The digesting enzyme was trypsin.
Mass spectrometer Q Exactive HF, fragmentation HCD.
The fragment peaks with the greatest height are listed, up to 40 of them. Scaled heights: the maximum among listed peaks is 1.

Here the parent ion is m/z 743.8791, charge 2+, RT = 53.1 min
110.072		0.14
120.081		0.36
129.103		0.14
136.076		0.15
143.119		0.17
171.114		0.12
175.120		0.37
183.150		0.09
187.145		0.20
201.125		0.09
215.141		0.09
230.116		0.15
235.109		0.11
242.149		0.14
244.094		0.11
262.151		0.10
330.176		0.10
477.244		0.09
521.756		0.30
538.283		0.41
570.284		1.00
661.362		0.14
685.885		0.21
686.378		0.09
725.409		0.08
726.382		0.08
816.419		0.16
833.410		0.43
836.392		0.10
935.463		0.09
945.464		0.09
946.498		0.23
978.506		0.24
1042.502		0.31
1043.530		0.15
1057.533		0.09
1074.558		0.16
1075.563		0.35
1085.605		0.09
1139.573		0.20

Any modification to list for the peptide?
Yes, namely oxidation on M10.

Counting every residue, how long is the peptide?
12 amino acid residues.

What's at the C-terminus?
R (arginine).

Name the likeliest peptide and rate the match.
FSLPPEAFYM(ox)IR
Estimated confidence: 0.99

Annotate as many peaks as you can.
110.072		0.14 ?
120.081		0.36 imm F
129.103		0.14 ?
136.076		0.15 imm Y
143.119		0.17 ?
171.114		0.12 ?
175.120		0.37 y_1
183.150		0.09 ?
187.145		0.20 ?
201.125		0.09 internal SL
215.141		0.09 ?
230.116		0.15 ?
235.109		0.11 b_2
242.149		0.14 ?
244.094		0.11 ?
262.151		0.10 ?
330.176		0.10 b_3-H2O
477.244		0.09 ?
521.756		0.30 y_8++
538.283		0.41 y_9-CH4SO++
570.284		1.00 y_9++
661.362		0.14 ?
685.885		0.21 ?
686.378		0.09 ?
725.409		0.08 ?
726.382		0.08 ?
816.419		0.16 y_6
833.410		0.43 ?
836.392		0.10 ?
935.463		0.09 ?
945.464		0.09 y_7
946.498		0.23 ?
978.506		0.24 y_8-CH4SO
1042.502		0.31 y_8
1043.530		0.15 ?
1057.533		0.09 ?
1074.558		0.16 ?
1075.563		0.35 y_9-CH4SO
1085.605		0.09 ?
1139.573		0.20 y_9